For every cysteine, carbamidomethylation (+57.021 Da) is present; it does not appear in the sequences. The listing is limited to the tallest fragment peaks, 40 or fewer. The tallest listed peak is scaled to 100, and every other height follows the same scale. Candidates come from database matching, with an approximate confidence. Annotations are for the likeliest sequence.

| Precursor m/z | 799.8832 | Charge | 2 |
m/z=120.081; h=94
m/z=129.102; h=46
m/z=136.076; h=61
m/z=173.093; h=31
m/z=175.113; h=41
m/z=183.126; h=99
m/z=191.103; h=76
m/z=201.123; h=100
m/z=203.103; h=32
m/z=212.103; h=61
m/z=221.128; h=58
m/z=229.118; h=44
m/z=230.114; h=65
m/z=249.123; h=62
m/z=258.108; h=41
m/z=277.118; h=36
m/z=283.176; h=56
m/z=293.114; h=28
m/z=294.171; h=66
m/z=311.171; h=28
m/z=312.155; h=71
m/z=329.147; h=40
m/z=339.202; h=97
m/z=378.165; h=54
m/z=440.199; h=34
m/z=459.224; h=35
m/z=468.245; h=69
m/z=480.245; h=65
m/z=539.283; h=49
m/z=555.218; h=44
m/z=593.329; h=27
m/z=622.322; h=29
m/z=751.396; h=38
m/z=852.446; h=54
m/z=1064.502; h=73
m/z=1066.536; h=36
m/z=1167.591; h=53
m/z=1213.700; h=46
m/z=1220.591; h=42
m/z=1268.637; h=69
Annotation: 191.103 is y2+ +TA | 229.118 is b2+ +EV | 173.093 is y2-H2O+ | 312.155 is b3-H2O+ | 459.224 is b4-H2O+ | 201.123 is a2+ | 329.147 is internal-QEA | 339.202 is internal-PIQ | 378.165 is internal-TFE | 468.245 is internal-PIQE | 539.283 is internal-PIQEA | 120.081 is imm F | 136.076 is imm Y
Sequences that fit: {"EVTFEYPIQEATTA": "60%"}
Neutral mass: 1597.752 Da
Another precursor seems to contribute: AGTVTTDVTSAIGEFK (2+), giving 230.114 is b3+ | 480.245 is y4+ | 593.329 is y5+ | 751.396 is y7+ | 852.446 is y8+ | 1066.536 is y10+ | 1167.591 is y11+ | 1268.637 is y12+

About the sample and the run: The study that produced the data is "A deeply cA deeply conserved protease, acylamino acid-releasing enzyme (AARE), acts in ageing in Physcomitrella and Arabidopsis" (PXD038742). The study examines the role of acylamino acid-releasing enzymes (AARE), proteases acting on oxidized proteins, in plant ageing in the moss Physcomitrella and in Arabidopsis. Proteomics here covers immunoprecipitations of Citrine-tagged PpAARE isoforms from Physcomitrella protonema to identify the tagged protein and its interaction partners, including other AARE isoforms. The proteins were cleaved with trypsin. The instrument used was Q Exactive.